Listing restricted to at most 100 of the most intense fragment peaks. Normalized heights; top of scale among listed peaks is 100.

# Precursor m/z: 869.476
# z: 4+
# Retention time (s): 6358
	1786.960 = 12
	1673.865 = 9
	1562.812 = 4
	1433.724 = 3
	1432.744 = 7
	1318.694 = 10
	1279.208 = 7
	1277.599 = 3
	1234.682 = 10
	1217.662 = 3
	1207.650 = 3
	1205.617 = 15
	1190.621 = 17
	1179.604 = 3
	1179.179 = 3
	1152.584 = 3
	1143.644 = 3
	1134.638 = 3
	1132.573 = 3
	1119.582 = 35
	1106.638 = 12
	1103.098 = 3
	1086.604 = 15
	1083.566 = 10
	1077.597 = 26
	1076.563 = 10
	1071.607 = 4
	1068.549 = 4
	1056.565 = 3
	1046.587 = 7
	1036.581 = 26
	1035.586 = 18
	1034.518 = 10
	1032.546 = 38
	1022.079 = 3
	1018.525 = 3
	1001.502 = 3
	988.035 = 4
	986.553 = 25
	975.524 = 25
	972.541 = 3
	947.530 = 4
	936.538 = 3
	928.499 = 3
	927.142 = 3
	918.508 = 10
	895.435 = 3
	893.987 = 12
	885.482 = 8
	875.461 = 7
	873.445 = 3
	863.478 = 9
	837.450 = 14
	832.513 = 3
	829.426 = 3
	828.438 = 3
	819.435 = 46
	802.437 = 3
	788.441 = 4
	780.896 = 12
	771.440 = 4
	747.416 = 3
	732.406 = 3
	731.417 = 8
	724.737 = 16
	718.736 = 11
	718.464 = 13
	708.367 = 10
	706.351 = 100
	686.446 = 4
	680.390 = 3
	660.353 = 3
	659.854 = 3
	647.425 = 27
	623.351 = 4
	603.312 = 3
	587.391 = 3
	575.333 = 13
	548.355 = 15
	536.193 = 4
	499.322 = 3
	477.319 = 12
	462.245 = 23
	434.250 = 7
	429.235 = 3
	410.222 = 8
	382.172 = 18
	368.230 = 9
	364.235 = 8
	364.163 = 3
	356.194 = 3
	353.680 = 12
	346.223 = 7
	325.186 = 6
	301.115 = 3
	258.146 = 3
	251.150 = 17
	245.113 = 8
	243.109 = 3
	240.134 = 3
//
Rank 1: HILLAVANDEELNQLLKGVTIASGGVLPNIHPE, probability 99%
Modified residues: none | Monoisotopic mass: 3473.8882 Da | Matched intensity: 71%
Peak identities: 240.134 [internal GVT-H2O]; 243.109 [internal NQ]; 245.113 [y2]; 251.150 [b2]; 258.146 [internal GVT]; 301.115 [internal AND]; 325.186 [internal LPN]; 346.223 [b3-H2O]; 353.680 [y6++]; 356.194 [internal LNQ]; 364.163 [y3-H2O]; 364.235 [b3]; 382.172 [y3]; 410.222 [y7++]; 462.245 [internal PNIH]; 477.319 [b4]; 548.355 [b5]; 603.312 [b11++]; 647.425 [b6]; 659.854 [b12++]; 660.353 [b12++ iso1]; 706.351 [y6]; 708.367 [b13-NH3++]; 718.464 [b7]; 724.737 [b20+++]; 780.896 [b14++]; 819.435 [y7]; 828.438 [b15-H2O++]; 832.513 [b8]; 837.450 [b15++]; 885.482 [b16-NH3++]; 893.987 [b16++]; 918.508 [y8]; 947.530 [b9]; 975.524 [y9]; 986.553 [b18++]; 1022.079 [y20++]; 1032.546 [y10]; 1076.563 [b10]; 1077.597 [b31+++]; 1086.604 [b20++]; 1119.582 [y11]; 1134.638 [b21-NH3++]; 1190.621 [y12]; 1205.617 [b11]; 1279.208 [b25++]; 1318.694 [b12]; 1432.744 [b13]; 1786.960 [b16]

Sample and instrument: Sampled organism(s): Homo sapiens. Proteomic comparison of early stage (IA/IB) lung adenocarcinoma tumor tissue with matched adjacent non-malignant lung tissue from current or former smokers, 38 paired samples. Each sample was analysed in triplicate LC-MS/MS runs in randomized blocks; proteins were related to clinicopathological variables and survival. Conditions of this sample: material: lung tissue; clinical group: lung adenocarcinoma tumor; method: nanoLC-MS/MS, Q Exactive Plus, data-dependent, label-free. MS2 fragmentation method: HCD.